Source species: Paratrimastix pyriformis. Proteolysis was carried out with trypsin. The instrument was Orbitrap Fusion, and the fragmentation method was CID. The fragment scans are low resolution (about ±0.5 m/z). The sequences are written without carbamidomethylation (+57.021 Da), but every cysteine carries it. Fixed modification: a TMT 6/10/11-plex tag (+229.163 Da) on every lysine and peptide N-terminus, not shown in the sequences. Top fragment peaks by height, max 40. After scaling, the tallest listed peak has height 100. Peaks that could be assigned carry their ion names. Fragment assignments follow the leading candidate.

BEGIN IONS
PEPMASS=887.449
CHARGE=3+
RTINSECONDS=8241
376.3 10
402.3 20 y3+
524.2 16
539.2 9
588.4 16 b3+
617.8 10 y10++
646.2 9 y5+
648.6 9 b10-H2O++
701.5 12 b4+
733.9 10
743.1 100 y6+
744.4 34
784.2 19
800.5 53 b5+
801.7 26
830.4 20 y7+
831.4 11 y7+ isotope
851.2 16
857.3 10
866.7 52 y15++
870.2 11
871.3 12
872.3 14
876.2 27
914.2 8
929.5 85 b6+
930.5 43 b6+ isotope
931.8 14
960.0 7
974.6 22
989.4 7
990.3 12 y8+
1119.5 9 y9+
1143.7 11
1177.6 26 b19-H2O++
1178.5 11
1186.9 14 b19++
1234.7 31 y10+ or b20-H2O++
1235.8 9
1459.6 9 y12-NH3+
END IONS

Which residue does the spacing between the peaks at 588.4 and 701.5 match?
The residue matching the gap of 113.1 is leucine or isoleucine (L/I), residue mass 113.1.

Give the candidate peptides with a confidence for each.
CVVLVEPGTELDECSPPFLNR - confident

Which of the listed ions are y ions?
y3, y5, y6, y7, y8, y9, y10 and y15.